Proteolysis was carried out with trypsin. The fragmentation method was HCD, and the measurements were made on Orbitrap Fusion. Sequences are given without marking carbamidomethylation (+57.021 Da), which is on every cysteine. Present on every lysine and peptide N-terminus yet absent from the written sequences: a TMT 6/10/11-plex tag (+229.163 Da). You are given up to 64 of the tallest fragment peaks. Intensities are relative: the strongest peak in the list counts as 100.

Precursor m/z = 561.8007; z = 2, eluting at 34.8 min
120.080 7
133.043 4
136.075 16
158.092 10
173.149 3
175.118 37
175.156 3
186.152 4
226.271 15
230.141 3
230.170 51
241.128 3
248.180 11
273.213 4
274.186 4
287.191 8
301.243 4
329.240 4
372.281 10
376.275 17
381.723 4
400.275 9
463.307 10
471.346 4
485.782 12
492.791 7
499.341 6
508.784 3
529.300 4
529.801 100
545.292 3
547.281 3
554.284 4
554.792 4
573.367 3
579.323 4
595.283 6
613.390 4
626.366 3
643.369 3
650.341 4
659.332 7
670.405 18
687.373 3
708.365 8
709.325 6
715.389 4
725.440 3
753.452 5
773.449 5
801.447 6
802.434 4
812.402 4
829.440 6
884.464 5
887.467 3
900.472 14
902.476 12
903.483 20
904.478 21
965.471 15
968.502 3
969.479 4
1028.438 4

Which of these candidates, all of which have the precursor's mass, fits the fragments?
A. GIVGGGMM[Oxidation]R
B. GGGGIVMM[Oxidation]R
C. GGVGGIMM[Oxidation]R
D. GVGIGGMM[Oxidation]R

A: GIVGGGMM[Oxidation]R. b and y ions matched in the spectrum: 7 for A, 4 for B, 4 for C and 5 for D.

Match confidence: probable, 90%
Close rivals: GIVGGGM[Oxidation]MR - outside chance, 5%
Peak labels (top candidate): parent-CH4SO²⁺ = 529.801; intact tag = 230.170; y1 = 175.118; b6 = 670.405; y1-NH3 = 158.092; a2 = 372.281; b2 = 400.275; b1 = 287.191; y7-CH4SO = 659.332; b7 = 801.447; b3 = 499.341; a7 = 773.449; a3 = 471.346; b5 = 613.390